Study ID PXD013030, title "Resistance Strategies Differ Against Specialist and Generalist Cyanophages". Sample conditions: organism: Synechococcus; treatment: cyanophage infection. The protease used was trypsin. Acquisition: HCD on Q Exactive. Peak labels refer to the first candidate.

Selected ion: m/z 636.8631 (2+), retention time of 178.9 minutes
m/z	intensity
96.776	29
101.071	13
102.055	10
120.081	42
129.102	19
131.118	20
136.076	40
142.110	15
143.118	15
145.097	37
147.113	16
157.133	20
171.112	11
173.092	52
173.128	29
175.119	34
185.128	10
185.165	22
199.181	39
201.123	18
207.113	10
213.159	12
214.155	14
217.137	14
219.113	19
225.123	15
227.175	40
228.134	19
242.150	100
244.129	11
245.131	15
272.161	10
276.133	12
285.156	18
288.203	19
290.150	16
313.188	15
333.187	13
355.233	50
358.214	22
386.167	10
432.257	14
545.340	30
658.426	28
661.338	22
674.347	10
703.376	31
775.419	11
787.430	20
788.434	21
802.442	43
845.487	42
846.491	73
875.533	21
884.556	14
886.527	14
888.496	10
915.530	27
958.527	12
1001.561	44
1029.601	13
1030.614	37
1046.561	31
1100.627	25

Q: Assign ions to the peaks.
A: 175.119 (y1), 333.187 (y3), 432.257 (y4), 545.340 (y5), 658.426 (y6), 886.527 (y8), 1001.561 (y9), 1100.627 (y10), 173.092 (b2), 272.161 (b3), 145.097 (a2)

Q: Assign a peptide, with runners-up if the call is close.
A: TAVS[+27.9949]DLILVASR
Confidence: 0.90

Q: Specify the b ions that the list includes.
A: b2 and b3.

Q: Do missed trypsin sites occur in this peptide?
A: No missed sites.

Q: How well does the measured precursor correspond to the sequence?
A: Expected m/z 636.8615; deviation +2.5 ppm.

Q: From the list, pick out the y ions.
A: y1, y3, y4, y5, y6, y8, y9 and y10.